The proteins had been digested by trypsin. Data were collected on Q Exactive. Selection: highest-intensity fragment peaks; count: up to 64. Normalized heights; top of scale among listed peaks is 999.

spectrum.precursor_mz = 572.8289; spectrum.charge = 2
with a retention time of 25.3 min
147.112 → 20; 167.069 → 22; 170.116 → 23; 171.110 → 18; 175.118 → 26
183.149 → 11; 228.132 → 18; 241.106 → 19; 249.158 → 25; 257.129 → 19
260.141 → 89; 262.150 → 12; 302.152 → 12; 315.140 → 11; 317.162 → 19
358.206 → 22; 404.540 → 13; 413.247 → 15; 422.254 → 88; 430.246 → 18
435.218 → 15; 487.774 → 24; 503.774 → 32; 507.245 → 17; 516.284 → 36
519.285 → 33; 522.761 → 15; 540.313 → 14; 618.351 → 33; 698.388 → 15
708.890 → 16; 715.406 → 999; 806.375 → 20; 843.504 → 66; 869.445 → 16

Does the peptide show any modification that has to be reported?
The answer is no.

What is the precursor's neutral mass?
By the relation M = (m/z − 1.00728) × 2, M is 1143.643 Da.

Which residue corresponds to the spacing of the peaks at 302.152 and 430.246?
The observed gap, 128.094, agrees with the residue mass of lysine (K), 128.095.

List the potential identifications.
{"LGMKPVTGVSR": 0.99}

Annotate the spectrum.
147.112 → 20 none; 167.069 → 22 none; 170.116 → 23 none; 171.110 → 18 b2; 175.118 → 26 y1
183.149 → 11 none; 228.132 → 18 none; 241.106 → 19 none; 249.158 → 25 none; 257.129 → 19 none
260.141 → 89 int. MK; 262.150 → 12 y2; 302.152 → 12 b3; 315.140 → 11 none; 317.162 → 19 int. GMK
358.206 → 22 y7^2; 404.540 → 13 none; 413.247 → 15 y8-H2O^2; 422.254 → 88 y8^2; 430.246 → 18 b4
435.218 → 15 none; 487.774 → 24 y9^2; 503.774 → 32 none; 507.245 → 17 none; 516.284 → 36 y10^2
519.285 → 33 y5; 522.761 → 15 none; 540.313 → 14 none; 618.351 → 33 y6; 698.388 → 15 none
708.890 → 16 none; 715.406 → 999 y7; 806.375 → 20 none; 843.504 → 66 y8; 869.445 → 16 none